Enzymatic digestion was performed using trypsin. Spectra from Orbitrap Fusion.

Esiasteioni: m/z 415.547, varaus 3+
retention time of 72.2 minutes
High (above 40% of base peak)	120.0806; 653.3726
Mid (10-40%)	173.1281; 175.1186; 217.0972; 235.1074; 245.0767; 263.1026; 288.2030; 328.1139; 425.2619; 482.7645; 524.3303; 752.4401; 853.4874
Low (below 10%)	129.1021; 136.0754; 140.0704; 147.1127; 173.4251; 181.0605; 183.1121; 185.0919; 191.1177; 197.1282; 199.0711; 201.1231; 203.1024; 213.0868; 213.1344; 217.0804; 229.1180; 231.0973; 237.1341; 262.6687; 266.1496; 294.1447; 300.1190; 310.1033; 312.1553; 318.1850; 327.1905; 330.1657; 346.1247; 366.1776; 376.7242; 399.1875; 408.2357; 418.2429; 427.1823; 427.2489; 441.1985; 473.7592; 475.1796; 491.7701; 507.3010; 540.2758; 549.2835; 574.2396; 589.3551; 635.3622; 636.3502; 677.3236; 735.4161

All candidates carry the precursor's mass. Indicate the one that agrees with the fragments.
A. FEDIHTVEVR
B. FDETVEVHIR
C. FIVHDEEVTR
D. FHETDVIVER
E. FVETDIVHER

Result: B, FDETVEVHIR.

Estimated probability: 99%
Fragment matches:
| m/z | ion |
|---|---|
| 175.1186 | y1 |
| 288.2030 | y2 |
| 425.2619 | y3 |
| 213.1344 | y3++ |
| 524.3303 | y4 |
| 262.6687 | y4++ |
| 653.3726 | y5 |
| 327.1905 | y5++ |
| 752.4401 | y6 |
| 376.7242 | y6++ |
| 853.4874 | y7 |
| 427.2489 | y7++ |
| 491.7701 | y8++ |
| 549.2835 | y9++ |
| 263.1026 | b2 |
| 408.2357 | y3-NH3 |
| 507.3010 | y4-NH3 |
| 635.3622 | y5-H2O |
| 636.3502 | y5-NH3 |
| 318.1850 | y5-H2O++ |
| 735.4161 | y6-NH3 |
| 418.2429 | y7-H2O++ |
| 482.7645 | y8-H2O++ |
| 540.2758 | y9-H2O++ |
| 475.1796 | b4-H2O |
| 235.1074 | a2 |
| 173.1281 | int. TV-CO |
| 183.1121 | int. TV-H2O |
| 201.1231 | int. TV |
| 203.1024 | int. ET-CO |
| 213.0868 | int. ET-H2O |
| 217.0804 | int. DE-CO |
| 229.1180 | int. VE |
| 231.0973 | int. ET |
| 237.1341 | int. VH |
| 245.0767 | int. DE |
| 312.1553 | int. ETV-H2O |
| 328.1139 | int. DET-H2O |
| 330.1657 | int. ETV |
| 346.1247 | int. DET |
| 366.1776 | int. EVH |
| 120.0806 | imm. F |